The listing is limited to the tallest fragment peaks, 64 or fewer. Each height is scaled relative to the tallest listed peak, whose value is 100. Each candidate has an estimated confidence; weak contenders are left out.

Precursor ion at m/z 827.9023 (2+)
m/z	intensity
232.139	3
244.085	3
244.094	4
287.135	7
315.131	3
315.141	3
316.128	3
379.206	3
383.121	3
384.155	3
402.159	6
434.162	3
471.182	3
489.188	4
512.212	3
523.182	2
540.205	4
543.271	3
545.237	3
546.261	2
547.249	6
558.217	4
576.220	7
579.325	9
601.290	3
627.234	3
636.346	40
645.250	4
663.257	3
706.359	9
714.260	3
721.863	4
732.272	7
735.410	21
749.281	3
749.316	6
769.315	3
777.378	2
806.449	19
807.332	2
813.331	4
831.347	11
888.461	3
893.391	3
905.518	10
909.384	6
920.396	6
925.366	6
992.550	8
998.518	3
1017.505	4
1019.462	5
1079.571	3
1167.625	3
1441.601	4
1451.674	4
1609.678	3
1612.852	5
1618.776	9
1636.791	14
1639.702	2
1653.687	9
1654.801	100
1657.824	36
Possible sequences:
1) N[+0.9840]GAASSSSSVAVGSLFGR - confident
Molecular formula: C68H111N21O27; Theoretical neutral mass: 1653.7958 Da; Precursor error: -3.5 ppm; Cleavages seen: 13 of 17; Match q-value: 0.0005; Taxon: Akkermansia muciniphila; Stretches of unproven order: N1-A3, S14-L15, G17-R18
Peak annotations: y(2) = 232.14 | b(3) = 244.09 | a(4) = 287.14 | b(4) = 315.13 | y(3) = 379.21 | b(5)-H2O = 384.16 | b(5) = 402.16 | b(6)-H2O = 471.18 | b(6) = 489.19 | b(7)-H2O = 558.22 | b(7) = 576.22 | y(5) = 579.33 | y(6) = 636.35 | b(8)-H2O = 645.25 | b(8) = 663.26 | y(15)(2+) = 706.36 | b(9)-H2O = 732.27 | y(7) = 735.41 | y(8) = 806.45 | b(10)-H2O = 831.35 | y(9) = 905.52 | b(11) = 920.40 | y(10) = 992.55 | b(12) = 1019.46 | y(11) = 1079.57 | precursor = 1654.80

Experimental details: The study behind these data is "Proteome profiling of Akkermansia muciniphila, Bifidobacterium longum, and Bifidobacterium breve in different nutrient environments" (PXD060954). Taxonomy: Akkermansia muciniphila ATCC BAA-835. Experimental condition: strain: ATCC BAA-835; treatment: monoculture; medium: BHI base medium; material: cell pellet; time: 24 h. Enzyme: trypsin. The mass spectrometer used for acquisition was timsTOF Pro.